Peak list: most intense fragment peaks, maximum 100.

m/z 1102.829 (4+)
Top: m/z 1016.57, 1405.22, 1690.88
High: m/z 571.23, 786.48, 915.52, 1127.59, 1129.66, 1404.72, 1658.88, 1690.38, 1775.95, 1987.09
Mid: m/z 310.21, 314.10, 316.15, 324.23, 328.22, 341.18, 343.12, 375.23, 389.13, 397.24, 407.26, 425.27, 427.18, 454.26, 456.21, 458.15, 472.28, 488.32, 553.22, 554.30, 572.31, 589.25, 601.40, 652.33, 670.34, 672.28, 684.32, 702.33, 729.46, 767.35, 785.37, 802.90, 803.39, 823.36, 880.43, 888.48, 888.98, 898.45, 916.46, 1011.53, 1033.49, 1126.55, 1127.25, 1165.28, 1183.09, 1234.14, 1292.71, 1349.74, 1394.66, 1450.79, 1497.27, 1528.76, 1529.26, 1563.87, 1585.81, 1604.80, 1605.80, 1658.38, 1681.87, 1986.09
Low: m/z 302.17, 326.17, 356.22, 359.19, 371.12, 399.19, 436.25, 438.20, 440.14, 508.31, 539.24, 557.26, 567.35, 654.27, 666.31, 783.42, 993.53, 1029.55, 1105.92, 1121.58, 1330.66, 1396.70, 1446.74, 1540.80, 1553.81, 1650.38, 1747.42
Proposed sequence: IDSEGSITLIPILTM[Oxidation]PEDDKTHPIPDLTGYITEGQIILSR
Estimated confidence: confident, 99%
Mods: oxidation on M15
Calculated mass: 4407.2771 Da
Cleavages seen: 21 of 39
Protein: V-type ATP synthase beta chain (atpB, A3DHP1)
Taxon: Acetivibrio thermocellus
Order not shown by the fragments: I1-S3, E4-S6, T8-L9, P11-L13, T14-M15, P16-H22, P23-I24, P25-D26, L38-R40
Ions assigned:
mz,ion
302.17,internal-SIT
310.21,internal-ITL-18
316.15,b3
324.23,internal-LIP
326.17,internal-IPD
328.22,internal-ITL
359.19,internal-GSIT
375.23,y3
389.13,internal-DSEG
425.27,internal-TLIP
427.18,b4-18
488.32,y4
571.23,b6-18
572.31,internal-PILTM[Oxidation]
589.25,b6
601.40,y5
684.32,b7-18
702.33,b7
729.46,y6
785.37,b8-18
786.48,y7
888.48,y16^2+
888.98,y16^2+ 13C
898.45,b9-18
915.52,y8
916.46,b9
1011.53,b10-18
1016.57,y9
1029.55,b10
1127.25,y30^3+
1127.59,y30^3+ 13C
1129.66,y10
1292.71,y11
1349.74,y12
1404.72,y25^2+
1405.22,y25^2+ 13C
1450.79,y13
1528.76,y27^2+
1529.26,y27^2+ 13C
1563.87,y14
1658.38,y30-64^2+
1658.88,y30-64^2+ 13C
1681.87,y30-17^2+
1690.38,y30^2+
1690.88,y30^2+ 13C
1775.95,y16
1986.09,y18
1987.09,y18 13C

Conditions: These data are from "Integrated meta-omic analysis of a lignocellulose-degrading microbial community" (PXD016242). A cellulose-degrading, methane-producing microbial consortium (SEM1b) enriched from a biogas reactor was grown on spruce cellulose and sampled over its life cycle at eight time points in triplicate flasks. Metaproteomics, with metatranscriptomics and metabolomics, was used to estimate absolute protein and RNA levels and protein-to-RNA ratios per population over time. Recorded for this sample: organism: SEM1b microbial consortium (Ruminiclostridium thermocellum, Coprothermobacter proteolyticus, Methanothermobacter thermautotrophicus and others); material: cells from culture; medium: spruce cellulose medium; time: 18 h. The sample was digested using trypsin. Fragment spectra were generated by HCD and measured on Q Exactive.